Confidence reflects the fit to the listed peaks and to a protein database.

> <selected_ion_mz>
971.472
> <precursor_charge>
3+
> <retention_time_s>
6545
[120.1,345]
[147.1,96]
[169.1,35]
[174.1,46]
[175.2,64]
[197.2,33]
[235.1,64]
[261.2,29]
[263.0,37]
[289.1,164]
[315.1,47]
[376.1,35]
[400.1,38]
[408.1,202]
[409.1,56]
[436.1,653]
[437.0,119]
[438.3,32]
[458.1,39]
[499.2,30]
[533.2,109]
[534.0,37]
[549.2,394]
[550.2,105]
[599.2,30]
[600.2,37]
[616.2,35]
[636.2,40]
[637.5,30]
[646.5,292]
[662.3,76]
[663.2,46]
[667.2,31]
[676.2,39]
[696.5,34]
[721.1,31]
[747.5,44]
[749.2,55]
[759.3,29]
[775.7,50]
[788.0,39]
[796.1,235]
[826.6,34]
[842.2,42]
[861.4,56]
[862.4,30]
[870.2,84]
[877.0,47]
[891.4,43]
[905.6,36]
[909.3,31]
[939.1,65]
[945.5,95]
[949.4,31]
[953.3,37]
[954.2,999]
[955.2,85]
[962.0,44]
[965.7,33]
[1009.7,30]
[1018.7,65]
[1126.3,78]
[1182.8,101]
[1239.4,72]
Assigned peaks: 175.2 -> y1 +R; 533.2 -> y9++; 646.5 -> y11++ +PE; 870.2 -> y15++; 905.6 -> y16++ +A; 954.2 -> y17++ +P; 1018.7 -> y18++ +E; 1182.8 -> y21++ +LSQ; 174.1 -> b1 +(+42.01)-M; 289.1 -> b2 +D; 436.1 -> b3 +F; 549.2 -> b4 +L; 662.3 -> b5 +L; 261.2 -> a2; 408.1 -> a3; 120.1 -> immonium F; 437.0 -> b3 13C; 550.2 -> b4 13C
First choice: (+42.01)-MDFLLSQEPASTC(+57.02)VPEPASQHTLRR
Conf.: 0.99
Not ruled out: none
Elemental formula: C124H198N36O41S2; Calculated mass: 2911.3957 Da; Matched intensity: 63%; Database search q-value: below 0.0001; Neutral mass: 2911.394 Da

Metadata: organism=Mus musculus. The protease used was trypsin. Precursors were fragmented using HCD; instrument: Orbitrap Fusion Lumos. MS2 resolution: low (0.5 m/z tolerance).